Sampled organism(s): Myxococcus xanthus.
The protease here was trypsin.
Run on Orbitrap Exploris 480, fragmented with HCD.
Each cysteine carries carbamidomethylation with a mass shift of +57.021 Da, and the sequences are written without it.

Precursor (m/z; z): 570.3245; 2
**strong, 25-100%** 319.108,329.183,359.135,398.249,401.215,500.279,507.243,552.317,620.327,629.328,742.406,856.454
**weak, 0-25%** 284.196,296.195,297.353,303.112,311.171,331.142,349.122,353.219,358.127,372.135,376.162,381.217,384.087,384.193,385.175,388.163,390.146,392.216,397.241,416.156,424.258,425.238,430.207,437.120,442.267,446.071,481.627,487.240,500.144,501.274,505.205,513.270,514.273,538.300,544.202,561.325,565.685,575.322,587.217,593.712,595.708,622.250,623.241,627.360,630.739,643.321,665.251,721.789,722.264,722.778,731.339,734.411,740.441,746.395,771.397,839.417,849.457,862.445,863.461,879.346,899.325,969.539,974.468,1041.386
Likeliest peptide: GLLNLEVPER
Match confidence: confident
PTMs: none
Formula: C50H86N14O16
Theoretical neutral mass: 1138.6346 Da
Explained intensity: 30%
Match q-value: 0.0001
Marked peaks:
b3	284.196
b4-NH3	381.217
y3-NH3	384.193
y3	401.215
y4	500.279
p-H2O^2+	561.325
y5	629.328
y6	742.406
y7-NH3	839.417
y7	856.454
y8	969.539
Further peaks fit a co-eluting peptide: SMKPDTALEILDSTGK (3+), giving y4 392.216, y5 507.243, y6 620.327, b7 731.339